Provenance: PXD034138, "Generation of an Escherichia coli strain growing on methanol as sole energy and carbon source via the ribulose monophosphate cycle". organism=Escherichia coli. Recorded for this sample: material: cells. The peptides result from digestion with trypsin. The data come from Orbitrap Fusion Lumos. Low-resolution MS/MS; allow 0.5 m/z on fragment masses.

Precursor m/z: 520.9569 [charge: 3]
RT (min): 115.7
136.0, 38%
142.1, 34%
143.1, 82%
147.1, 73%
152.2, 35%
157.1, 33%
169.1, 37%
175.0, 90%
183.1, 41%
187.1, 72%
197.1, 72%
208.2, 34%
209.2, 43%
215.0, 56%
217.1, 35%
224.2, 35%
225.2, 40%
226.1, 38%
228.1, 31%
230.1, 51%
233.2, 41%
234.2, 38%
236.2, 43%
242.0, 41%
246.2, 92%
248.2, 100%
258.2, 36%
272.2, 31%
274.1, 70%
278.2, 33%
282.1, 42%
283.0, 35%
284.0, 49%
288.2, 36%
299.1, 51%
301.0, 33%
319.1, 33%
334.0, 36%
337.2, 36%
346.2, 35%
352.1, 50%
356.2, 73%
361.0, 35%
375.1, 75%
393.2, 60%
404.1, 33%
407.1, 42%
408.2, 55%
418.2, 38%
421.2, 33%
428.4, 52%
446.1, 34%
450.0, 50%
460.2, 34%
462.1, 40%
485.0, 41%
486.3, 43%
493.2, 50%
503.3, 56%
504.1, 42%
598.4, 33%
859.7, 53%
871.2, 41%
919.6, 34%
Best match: LTPGC(+57.02)LFVALKGER, strong
PTMs: carbamidomethylation on C5 | Bonds covered: 4 of 13 | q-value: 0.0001 | Taxon: Escherichia coli | Observed mass: 1559.849 Da | Stretches of unproven order: L1-T2, P3-L6, F7-K11, G12-E13
Identified fragments: [(175.0, "y1"), (187.1, "a2"), (215.0, "b2"), (361.0, "y3"), (919.6, "y8")]